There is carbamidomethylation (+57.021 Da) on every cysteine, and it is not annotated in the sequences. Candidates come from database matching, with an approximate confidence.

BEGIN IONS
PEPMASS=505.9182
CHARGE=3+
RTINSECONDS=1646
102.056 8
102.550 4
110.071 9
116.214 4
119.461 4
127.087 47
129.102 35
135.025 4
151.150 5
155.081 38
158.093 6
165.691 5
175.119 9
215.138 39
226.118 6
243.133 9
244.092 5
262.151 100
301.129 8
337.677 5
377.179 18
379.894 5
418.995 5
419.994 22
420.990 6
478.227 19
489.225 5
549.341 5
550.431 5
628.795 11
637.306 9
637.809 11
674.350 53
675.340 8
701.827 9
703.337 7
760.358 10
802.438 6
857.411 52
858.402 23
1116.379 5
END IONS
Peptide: LENNENKPVTN[Deamidated]SR (99%)
Error: +0.2 ppm; Matched intensity: 49%; Backbone bonds with an ion: 8 of 12; Species: Homo sapiens; Measured neutral mass: 1514.733 Da; Order not shown by the fragments: N3-N6, P8-V9
Assigned peaks: y2 (262.151); y6 (674.350); a2 (215.138); y4 (478.227); y3 (377.179); y11-NH3²⁺ (628.795); y11²⁺ iso1 (637.809); y1 (175.119); y11²⁺ (637.306); b2 (243.133); y12²⁺ (701.827); imm E (102.056); y7 (802.438); y1-NH3 (158.093); int(EN) (244.092); y6²⁺ (337.677)

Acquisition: Organism(s): Homo sapiens. Conditions of this sample: strain: primary erythroid progenitor (CFU-E) cells; material: whole cell lysate; clinical group: healthy donor; treatment: unstimulated, growth factor deprived; method: label-free LC-MS/MS, Q Exactive. Protease: trypsin. Precursors were fragmented using HCD.